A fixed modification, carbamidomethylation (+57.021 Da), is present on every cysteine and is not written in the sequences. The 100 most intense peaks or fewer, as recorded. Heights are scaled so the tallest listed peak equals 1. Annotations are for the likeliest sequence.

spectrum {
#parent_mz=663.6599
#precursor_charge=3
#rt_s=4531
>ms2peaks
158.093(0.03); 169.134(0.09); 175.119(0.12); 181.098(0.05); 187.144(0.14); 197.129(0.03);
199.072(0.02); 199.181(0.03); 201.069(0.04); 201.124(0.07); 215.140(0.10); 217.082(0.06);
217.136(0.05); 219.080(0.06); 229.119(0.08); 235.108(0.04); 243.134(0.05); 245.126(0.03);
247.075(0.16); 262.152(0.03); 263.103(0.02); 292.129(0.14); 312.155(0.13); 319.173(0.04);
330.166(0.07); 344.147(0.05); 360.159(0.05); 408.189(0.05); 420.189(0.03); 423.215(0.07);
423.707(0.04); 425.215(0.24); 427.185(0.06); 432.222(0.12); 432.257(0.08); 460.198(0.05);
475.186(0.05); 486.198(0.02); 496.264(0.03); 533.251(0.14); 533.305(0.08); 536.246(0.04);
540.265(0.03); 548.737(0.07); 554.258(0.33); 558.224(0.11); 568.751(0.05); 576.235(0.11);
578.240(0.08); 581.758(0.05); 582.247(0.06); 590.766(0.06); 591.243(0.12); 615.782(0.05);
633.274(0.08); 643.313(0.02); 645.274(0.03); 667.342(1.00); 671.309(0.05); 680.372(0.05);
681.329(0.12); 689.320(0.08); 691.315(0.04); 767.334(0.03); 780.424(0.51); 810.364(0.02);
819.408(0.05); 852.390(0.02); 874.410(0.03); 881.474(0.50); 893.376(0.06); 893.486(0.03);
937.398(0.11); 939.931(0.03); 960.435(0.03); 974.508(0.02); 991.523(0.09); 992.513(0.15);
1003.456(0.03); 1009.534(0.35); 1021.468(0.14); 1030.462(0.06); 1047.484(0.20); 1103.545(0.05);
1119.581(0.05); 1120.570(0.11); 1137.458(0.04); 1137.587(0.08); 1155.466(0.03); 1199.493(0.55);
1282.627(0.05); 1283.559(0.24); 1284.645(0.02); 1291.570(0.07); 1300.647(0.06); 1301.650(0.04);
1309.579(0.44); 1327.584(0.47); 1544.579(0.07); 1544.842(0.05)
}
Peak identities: 175.119 y1, 262.152 y2, 425.215 y3, 554.258 y4, 667.342 y5, 780.424 y6, 881.474 y7, 1009.534 y8, 1137.587 y9, 1300.647 y10, 247.075 b2, 360.159 b3, 475.186 b4, 576.235 b5, 689.320 b6, 852.390 b7, 158.093 y1-NH3, 245.126 y2-NH3, 408.189 y3-NH3, 536.246 y4-H2O, 991.523 y8-H2O, 992.513 y8-NH3, 496.264 y8-H2O^2, 1119.581 y9-H2O, 1120.570 y9-NH3, 558.224 b5-H2O, 671.309 b6-H2O, 219.080 a2, 187.144 int. TI-CO, 197.129 int. TI-H2O, 199.072 int. DT-H2O, 201.124 int. DI-CO, 215.140 int. TI, 217.082 int. DT, 229.119 int. DI, 243.134 int. LE, 292.129 int. YQ, 330.166 int. IDT, 344.147 int. DID, 420.189 int. YQQ, 1301.650 y10 iso1
Peptide: MDIDTIYQQTILEYSR
Confidence: near certain
Mods: none; Precursor error: +0.9 ppm; Share of listed intensity explained: 52%; Bond coverage: 14 of 15; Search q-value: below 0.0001; Neutral mass: 1987.958 Da
Probably co-isolated: DPVRDDAKPFLM[+15.9949]PIEDIFTISGR (4+), giving 312.155 b3, 319.173 y3, 432.257 y4, 533.305 y5, 680.372 y6

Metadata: Recorded for this sample: organism: Treponema phagedenis; material: cell pellet. The proteins underwent trypsin digestion. The mass spectrometer was Q Exactive.